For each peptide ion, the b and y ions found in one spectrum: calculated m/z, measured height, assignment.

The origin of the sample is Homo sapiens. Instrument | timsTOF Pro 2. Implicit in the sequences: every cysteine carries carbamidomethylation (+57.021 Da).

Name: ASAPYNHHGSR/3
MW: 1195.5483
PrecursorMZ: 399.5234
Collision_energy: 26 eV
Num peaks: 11
228.619 866 y4^2+
297.149 571 y5^2+
319.172 285 y3
435.702 999 y7^2+
456.231 836 y4
484.228 449 y8^2+
519.747 275 y9^2+
593.290 275 y5
707.333 112 y6
870.397 265 y7
967.449 306 y8

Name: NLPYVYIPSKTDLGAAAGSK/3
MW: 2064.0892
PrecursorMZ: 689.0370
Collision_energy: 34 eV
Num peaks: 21
291.166 383 y3
362.203 282 y4
509.780 222 y11^2+
553.296 504 y12^2+
561.299 101 y7
601.822 999 y13^2+
658.364 787 y14^2+
674.383 272 y8
696.364 131 b12^2+
739.896 757 y15^2+
789.410 585 y9
789.430 293 y16^2+
863.466 545 b7
870.962 504 y17^2+
890.458 333 y10
919.488 767 y18^2+
1105.585 101 y12
1202.638 676 y13
1315.722 101 y14
1561.826 252 b14
1577.853 131 y16

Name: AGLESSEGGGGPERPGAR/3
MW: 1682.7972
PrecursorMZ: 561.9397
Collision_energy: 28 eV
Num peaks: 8
448.738 552 y9^2+
477.249 228 y10^2+
505.760 638 y11^2+
570.281 609 y12^2+
613.797 999 y13^2+
657.313 599 y14^2+
674.299 190 b7
721.835 761 y15^2+

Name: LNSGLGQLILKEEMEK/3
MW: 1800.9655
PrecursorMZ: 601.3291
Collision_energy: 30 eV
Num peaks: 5
276.155 999 y2
315.166 436 b3
659.358 381 y11^2+
787.927 599 y14^2+
793.376 690 y6

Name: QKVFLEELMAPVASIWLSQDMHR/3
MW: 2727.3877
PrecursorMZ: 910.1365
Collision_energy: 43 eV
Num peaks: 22
356.229 301 b3
443.218 277 y3
494.279 999 b8^2+
503.298 169 b4
536.753 650 y8^2+
558.245 289 y4
595.318 421 b10^2+
636.811 867 y10^2+
643.844 409 b11^2+
770.390 313 y13^2+
773.336 433 y6
886.420 132 y7
987.551 493 b8
1072.499 879 y8
1118.591 132 b9
1187.090 505 y20^2+
1189.629 445 b10
1236.624 722 y21^2+
1272.615 457 y10
1385.750 132 b12
1456.787 120 b13
1539.774 361 y13

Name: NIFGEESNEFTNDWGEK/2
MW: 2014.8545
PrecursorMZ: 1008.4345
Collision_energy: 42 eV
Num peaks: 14
333.177 939 y3
375.203 484 b3
432.224 651 b4
561.267 166 b5
634.283 439 y5
849.374 711 y7
891.384 182 b8
996.442 999 y8
1020.427 863 b9
1239.528 620 y10
1326.560 620 y11
1455.602 772 y12
1584.645 151 y13
1641.666 182 y14

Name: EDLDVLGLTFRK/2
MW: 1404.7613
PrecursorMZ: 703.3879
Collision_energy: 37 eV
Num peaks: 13
245.077 154 b2
358.161 192 b3
450.282 429 y3
473.188 621 b4
551.330 448 y4
572.256 173 b5
664.414 275 y5
721.436 826 y6
742.362 154 b7
834.520 999 y7
933.588 314 y8
1048.615 269 y9
1161.699 346 y10

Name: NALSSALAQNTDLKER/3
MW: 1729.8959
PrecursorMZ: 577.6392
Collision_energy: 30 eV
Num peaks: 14
175.119 438 y1
299.171 528 b3
304.162 618 y2
502.262 539 y8^2+
537.781 281 y9^2+
545.341 517 y4
629.841 258 y11^2+
660.367 225 y5
673.357 999 y12^2+
773.415 135 y14^2+
875.458 281 y7
1003.517 674 y8
1074.554 584 y9
1187.638 550 y10

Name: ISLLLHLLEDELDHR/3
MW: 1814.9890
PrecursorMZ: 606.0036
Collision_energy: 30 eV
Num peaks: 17
312.178 438 y2
314.207 415 b3
427.292 247 b4
540.289 123 y4
570.288 999 y9^2+
574.340 326 b10^2+
638.818 618 y10^2+
695.360 258 y11^2+
695.403 270 b12^2+
784.358 326 y6
790.519 337 b7
851.960 348 y14^2+
913.401 797 y7
1026.485 606 y8
1139.569 707 y9
1276.628 303 y10
1502.796 123 y12

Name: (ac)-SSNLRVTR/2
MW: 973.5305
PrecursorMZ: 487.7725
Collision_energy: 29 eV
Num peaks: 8
217.082 185 b2
331.125 602 b3
375.235 252 y3
444.209 345 b4
531.336 999 y4
644.420 752 y5
758.463 319 y6
800.426 618 b7

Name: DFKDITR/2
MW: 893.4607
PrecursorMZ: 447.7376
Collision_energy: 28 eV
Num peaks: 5
276.167 539 y2
389.251 112 y3
391.198 999 b3
504.278 943 y4
632.373 932 y5

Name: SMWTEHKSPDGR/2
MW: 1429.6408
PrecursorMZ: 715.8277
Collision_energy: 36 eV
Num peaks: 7
444.220 440 y4
531.252 999 y5
659.347 423 y6
900.403 813 b7
1026.496 339 y9
1199.515 880 b10
1212.576 169 y10

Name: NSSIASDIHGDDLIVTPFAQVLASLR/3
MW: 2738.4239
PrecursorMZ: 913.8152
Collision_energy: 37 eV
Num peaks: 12
551.324 697 y10^2+
560.267 618 b6
658.425 539 y6
663.302 697 b13^2+
719.844 605 b14^2+
857.520 670 y8
868.429 802 b17^2+
1090.589 131 y20^2+
1091.045 999 b21^2+
1101.641 762 y10
1202.689 513 y11
1301.758 131 y12

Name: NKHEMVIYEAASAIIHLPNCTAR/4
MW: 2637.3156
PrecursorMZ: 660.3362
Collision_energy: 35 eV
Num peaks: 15
370.181 137 b6^2+
508.255 273 b8^2+
509.247 410 b4
541.282 999 y9^2+
572.776 315 b9^2+
676.859 410 y12^2+
712.377 599 y13^2+
718.330 599 y6
739.356 105 b6
747.896 515 y14^2+
831.414 252 y7
852.440 105 b7
968.473 494 y8
1015.503 273 b8
1144.546 105 b9